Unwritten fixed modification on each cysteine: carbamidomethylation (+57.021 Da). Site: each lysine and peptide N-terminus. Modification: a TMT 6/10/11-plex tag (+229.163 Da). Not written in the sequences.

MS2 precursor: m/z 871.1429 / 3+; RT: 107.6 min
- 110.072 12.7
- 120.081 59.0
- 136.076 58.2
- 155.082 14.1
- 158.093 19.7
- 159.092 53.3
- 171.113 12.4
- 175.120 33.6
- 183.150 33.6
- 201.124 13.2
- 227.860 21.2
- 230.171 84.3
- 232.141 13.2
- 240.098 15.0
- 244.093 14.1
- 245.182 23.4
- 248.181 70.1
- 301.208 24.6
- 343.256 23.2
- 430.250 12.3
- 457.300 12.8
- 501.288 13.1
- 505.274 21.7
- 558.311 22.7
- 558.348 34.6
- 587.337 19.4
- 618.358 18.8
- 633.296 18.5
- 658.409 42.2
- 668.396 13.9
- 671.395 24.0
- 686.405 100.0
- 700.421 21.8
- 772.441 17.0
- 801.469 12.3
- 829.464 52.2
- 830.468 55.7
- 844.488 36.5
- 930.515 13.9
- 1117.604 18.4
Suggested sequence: AQTGLEPLLDDIEQQILTATGR - fairly high
Modified residues: only the fixed ones
Theoretical neutral mass: 2610.4068 Da
Mass error: +0.0 ppm
Intensity explained: 33%
Cleavages seen: 9 of 21
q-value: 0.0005
Measured neutral mass: 2610.407 Da
Marked peaks: y1 +R at 175.120 | y2 +G at 232.141 | y5 +TAT at 505.274 | y6 +L at 618.358 | y8^2 +QI at 430.250 | b1 +A at 301.208 | b4 +QTG at 587.337 | b5 +L at 700.421 | b6 +E at 829.464 | y1-NH3 at 158.093 | a6 at 801.469 | whole tag at 230.171 | b6+i at 830.468

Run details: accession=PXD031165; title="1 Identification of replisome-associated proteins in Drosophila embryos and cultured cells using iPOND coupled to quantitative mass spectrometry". Sampled organism(s): Drosophila melanogaster. Conditions of this sample: extract: iPOND streptavidin pull-down of EdU-labelled nascent chromatin; multiplexed conditions: EdU pulse and thymidine chase replicates. Cleavage enzyme: trypsin. Frag. method: HCD.